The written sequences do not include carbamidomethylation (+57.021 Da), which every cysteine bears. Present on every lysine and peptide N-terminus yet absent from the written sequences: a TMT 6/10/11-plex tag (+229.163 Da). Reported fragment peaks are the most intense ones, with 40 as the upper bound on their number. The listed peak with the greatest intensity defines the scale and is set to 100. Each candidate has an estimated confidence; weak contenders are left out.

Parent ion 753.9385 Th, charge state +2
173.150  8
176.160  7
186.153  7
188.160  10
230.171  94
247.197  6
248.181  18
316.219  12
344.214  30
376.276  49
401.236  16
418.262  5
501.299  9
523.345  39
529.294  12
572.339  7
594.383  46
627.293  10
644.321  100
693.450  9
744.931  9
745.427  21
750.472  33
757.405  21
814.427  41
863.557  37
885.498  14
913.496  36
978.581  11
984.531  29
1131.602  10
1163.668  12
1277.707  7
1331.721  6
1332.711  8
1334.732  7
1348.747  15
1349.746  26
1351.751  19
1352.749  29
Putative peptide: NGQDLGVAFK
Estimated confidence: 99%
Lower-ranked matches: none
Mods: only the fixed ones
Chemical formula: C62[13C]8H113N15[15N]2O19
Theoretical neutral mass: 1505.8608 Da
Precursor mass error: +1.1 ppm
Explained intensity: 79%
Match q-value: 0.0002
Protein: Heterogeneous nuclear ribonucleoprotein U (HNRNPU, Q00839)
Position in protein: 424-433
Identified fragments:
376.276  y1
523.345  y2
594.383  y3
693.450  y4
750.472  y5
863.557  y6
978.581  y7
1163.668  y9
344.214  b1
401.236  b2
529.294  b3
644.321  b4
757.405  b5
814.427  b6
913.496  b7
984.531  b8
1131.602  b9
627.293  b4-NH3
316.219  a1
501.299  a3
885.498  a7
744.931  precursor-H2O++
745.427  precursor-NH3++
230.171  cleaved tag

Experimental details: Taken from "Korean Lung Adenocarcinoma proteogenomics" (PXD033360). Organism: Homo sapiens. Recorded for this sample: material: lung tissue; clinical group: never-smoker lung adenocarcinoma without EGFR or ALK alteration; extract: tryptic peptides, high-pH reversed-phase fraction, global proteome; fraction: 1. Enzymatic digestion was performed using trypsin. Peptides were fragmented with HCD and the spectra were recorded on Q Exactive.